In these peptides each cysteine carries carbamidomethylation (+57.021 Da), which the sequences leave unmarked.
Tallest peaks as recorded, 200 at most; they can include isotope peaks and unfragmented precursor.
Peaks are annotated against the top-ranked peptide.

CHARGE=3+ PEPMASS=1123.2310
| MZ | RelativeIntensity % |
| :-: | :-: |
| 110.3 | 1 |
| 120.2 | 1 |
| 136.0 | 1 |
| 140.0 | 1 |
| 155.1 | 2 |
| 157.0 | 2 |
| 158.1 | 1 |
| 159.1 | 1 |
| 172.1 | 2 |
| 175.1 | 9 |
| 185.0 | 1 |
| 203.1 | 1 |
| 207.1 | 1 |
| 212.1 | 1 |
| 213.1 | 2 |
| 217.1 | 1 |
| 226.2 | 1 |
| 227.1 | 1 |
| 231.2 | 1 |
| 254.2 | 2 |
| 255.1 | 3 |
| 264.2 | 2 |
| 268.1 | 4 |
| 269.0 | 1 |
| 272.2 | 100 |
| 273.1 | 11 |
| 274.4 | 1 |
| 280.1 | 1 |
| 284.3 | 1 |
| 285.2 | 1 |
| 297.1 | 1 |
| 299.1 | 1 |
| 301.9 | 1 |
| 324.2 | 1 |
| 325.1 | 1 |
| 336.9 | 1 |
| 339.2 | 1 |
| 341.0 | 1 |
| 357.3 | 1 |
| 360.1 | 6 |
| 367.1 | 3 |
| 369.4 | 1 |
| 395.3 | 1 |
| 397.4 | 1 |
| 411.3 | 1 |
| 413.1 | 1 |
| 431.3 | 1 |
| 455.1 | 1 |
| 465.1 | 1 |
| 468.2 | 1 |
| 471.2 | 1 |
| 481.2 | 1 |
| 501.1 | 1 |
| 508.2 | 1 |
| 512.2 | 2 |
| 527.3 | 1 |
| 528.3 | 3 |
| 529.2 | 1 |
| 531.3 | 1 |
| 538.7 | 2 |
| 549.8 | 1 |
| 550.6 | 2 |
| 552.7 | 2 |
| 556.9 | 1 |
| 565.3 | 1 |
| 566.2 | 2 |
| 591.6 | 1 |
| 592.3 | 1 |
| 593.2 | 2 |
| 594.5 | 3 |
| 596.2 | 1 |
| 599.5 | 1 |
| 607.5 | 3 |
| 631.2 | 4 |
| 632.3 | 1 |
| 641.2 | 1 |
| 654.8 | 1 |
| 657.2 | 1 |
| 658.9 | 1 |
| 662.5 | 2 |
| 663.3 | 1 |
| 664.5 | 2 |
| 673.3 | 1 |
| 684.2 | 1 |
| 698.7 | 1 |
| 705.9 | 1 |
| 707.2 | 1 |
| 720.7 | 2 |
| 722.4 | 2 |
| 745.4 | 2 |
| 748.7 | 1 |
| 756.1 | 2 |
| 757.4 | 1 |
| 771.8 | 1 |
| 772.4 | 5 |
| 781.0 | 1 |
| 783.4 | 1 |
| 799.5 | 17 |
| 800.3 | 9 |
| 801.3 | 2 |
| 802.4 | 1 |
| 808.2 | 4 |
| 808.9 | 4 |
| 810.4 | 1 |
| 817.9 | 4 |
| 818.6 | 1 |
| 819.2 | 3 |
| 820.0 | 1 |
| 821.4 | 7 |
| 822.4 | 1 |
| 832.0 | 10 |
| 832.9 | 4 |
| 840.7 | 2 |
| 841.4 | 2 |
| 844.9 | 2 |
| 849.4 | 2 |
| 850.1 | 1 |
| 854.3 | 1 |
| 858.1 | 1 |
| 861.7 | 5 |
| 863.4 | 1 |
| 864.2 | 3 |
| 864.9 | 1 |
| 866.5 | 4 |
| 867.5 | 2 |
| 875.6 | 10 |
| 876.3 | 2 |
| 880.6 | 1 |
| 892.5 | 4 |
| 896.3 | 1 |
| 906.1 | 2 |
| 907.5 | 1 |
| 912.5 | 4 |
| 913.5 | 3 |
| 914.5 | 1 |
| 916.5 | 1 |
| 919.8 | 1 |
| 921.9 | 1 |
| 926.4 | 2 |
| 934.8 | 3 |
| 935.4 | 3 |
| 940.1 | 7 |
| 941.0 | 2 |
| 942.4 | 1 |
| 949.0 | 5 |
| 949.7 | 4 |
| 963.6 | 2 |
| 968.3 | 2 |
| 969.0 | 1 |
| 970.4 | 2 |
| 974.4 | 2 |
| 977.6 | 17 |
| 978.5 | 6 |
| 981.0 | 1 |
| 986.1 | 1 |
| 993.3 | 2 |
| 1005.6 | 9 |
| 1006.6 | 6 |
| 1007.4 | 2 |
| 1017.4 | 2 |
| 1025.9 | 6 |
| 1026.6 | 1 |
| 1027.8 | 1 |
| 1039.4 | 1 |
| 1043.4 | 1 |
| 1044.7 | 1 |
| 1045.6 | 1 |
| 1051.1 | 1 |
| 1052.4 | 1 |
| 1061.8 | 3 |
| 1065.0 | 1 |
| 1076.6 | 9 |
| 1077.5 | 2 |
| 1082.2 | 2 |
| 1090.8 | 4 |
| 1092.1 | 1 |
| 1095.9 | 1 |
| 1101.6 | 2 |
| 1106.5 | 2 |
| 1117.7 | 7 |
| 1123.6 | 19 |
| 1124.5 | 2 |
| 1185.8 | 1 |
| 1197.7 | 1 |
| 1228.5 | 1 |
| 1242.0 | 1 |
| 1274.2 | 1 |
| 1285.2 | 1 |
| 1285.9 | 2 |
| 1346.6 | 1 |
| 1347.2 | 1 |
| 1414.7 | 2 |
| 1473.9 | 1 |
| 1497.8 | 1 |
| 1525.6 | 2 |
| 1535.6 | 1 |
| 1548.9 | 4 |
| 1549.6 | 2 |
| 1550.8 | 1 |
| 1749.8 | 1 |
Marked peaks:
* 175.1 = y1
* 272.2 = y2
* 631.2 = y5
* 799.5 = y7
* 912.5 = y8
* 367.1 = b3
* 722.4 = b6
* 821.4 = b7
* 892.5 = b8
* 1005.6 = b9
* 1076.6 = b10
* 832.0 = b15++
* 875.6 = b16++
* 949.0 = b17++
* 1090.8 = b20++
* 1548.9 = b28++
* 157.0 = y1-H2O
* 255.1 = y2-NH3
* 866.5 = b16-H2O++
* 632.3 = y5 iso1
* 800.3 = y7 iso1
* 822.4 = b7 iso1
* 913.5 = y8 iso1
* 1006.6 = b9 iso1
* 1077.5 = b10 iso1
Assignment: (pyro)-QRVPEEVALAYGTQHSFGPEYIIPAPFDPR
Match probability: 99%
Calculated monoisotopic mass: 3366.6673 Da | Precursor error: +1.1 ppm | Share of listed intensity explained: 42% | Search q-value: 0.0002 | Order not fixed by the main ion series: Q1-V3, P4-E6, Y11-H15, G18-E20, Y21-I22, P24-A25, P26-D28

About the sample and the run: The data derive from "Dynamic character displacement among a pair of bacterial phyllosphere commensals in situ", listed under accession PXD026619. The study's record names Rhizobium sp. Leaf68 and Sphingomonas sp. Leaf257. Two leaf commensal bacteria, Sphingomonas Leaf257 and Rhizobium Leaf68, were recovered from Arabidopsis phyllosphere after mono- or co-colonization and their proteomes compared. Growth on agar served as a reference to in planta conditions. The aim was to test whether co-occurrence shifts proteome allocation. Protease for the digest: trypsin. The fragmentation method was HCD, and the measurements were made on Orbitrap Fusion. Expect fragment mass errors of up to 0.5 m/z.